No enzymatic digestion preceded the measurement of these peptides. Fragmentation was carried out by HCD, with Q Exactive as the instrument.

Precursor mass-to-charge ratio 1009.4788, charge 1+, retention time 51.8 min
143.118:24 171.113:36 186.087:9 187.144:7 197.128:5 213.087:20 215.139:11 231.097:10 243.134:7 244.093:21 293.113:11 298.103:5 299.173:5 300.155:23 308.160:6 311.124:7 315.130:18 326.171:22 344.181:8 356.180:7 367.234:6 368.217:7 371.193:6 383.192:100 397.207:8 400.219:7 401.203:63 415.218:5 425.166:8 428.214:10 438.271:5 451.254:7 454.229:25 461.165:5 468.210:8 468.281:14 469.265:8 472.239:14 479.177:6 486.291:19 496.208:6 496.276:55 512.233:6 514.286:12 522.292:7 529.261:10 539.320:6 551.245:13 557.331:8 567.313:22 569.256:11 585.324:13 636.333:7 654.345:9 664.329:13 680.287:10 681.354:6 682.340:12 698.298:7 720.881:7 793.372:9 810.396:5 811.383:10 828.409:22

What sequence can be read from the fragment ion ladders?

For precursor m/z 1009.4788 and charge 1+: neutral mass 1008.472 Da.

y series from the C-terminal end, starting value H2O + H+ (19.018):
y2 311.124: +292.106 = a gap consistent with E + Y
y3 425.166: +114.042 = N
y4 496.208: +71.042 = A
Step from the last y ion to MH+: 513.27 = an unassigned stretch

From the N-terminus, the b series, with one proton (1.007) as its origin:
b2 171.113: +170.106 = a gap consistent with A + V, or G + L/I
b3 300.155: +129.042 = E
b4 401.203: +101.048 = T
b5 514.286: +113.083 = L/I
b6 585.324: +71.038 = A
b8 828.409: +243.085 = a gap consistent with D + Q, or E + N, or G + W
Interval from the last b ion to the full peptide (MH+ less H2O): 163.06 = Y

b 828.409 plus y 311.124 differs from the neutral mass plus two protons by 129.05 = E

That gives [170.106]ETLANEY; these steps do not settle the rest. Each L may be isoleucine.

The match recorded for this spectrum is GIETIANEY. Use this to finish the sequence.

170.106 = GI (calculated 170.106)
Its calculated mass is 1008.476 Da, and the precursor gives 1008.472.

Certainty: 99%
Matched peaks: 143.12 a2 | 171.11 b2 | 186.09 int(AN) | 187.14 int(TI-CO) | 197.13 int(TI-H2O) | 213.09 int(ET-H2O) | 215.14 int(TI) | 231.10 int(ET) | 243.13 int(IE) | 244.09 int(NE) | 293.11 y2-H2O | 299.17 int(IAN) | 300.16 b3 | 311.12 y2 | 315.13 int(ANE) | 326.17 int(IET-H2O) | 344.18 int(IET) | 383.19 b4-H2O | 400.22 int(TIAN) | 401.20 b4 | 415.22 int(ETIA) | 425.17 y3 | 428.21 int(IANE) | 479.18 y4-NH3 | 486.29 a5 | 496.21 y4 | 496.28 b5-H2O | 514.29 b5 | 557.33 a6 | 567.31 b6-H2O | 585.32 b6 | 681.35 b7-H2O | 682.34 b7-NH3 | 810.40 b8-H2O | 811.38 b8-NH3 | 828.41 b8